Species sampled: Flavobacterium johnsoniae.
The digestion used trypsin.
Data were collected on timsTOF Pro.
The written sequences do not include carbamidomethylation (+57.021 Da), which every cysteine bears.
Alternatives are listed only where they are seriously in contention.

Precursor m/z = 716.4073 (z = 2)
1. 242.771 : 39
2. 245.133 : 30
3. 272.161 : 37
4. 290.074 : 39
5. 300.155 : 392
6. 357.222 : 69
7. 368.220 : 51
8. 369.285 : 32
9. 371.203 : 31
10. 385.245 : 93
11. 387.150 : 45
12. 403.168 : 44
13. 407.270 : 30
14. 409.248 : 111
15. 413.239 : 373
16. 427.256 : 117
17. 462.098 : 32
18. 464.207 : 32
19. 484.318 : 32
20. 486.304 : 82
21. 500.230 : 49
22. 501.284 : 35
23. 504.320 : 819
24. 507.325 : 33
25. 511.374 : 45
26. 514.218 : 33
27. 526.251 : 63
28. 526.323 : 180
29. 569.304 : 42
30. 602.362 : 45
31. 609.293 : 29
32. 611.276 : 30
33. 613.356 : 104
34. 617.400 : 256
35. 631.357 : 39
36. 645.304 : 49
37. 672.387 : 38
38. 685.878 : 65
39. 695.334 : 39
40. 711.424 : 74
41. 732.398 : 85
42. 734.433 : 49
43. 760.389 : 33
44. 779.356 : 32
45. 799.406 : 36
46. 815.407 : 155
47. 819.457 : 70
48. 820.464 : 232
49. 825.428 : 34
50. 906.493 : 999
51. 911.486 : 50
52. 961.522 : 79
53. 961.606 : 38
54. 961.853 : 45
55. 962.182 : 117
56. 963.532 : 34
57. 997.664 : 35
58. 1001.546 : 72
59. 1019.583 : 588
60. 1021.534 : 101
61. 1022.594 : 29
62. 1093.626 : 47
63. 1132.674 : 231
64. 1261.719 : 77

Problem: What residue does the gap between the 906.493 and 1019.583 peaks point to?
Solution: Taking the difference yields 113.090, in agreement with leucine or isoleucine (L/I), residue mass 113.084.

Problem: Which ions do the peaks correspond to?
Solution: y3+ +FLK = 407.270, y4+ +P = 504.320, y5+ +I = 617.400, y7+ +SD = 819.457, y8+ +S = 906.493, y9+ +L = 1019.583, y10+ +L = 1132.674, y11+ +E = 1261.719, y11++ = 631.357, b3+ +AVE = 300.155, b4+ +L = 413.239, b5+ +L = 526.323, b6+ +S = 613.356, b8+ +SD = 815.407, y4-H2O+ = 486.304, y9-H2O++ = 501.284, y12-NH3++ = 672.387, a3+ = 272.161, a4+ = 385.245

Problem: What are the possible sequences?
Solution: AVELLSSDIPFLK (prob. 0.99)

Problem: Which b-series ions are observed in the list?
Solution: b3, b4, b5, b6 and b8.

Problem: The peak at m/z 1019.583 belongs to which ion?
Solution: m/z 1019.583 = y9+; the last 9 residues (LSSDIPFLK), charge 1+.

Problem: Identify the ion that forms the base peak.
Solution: The signal at m/z 906.493 corresponds to y8+, namely the last 8 residues (SSDIPFLK), charge 1+.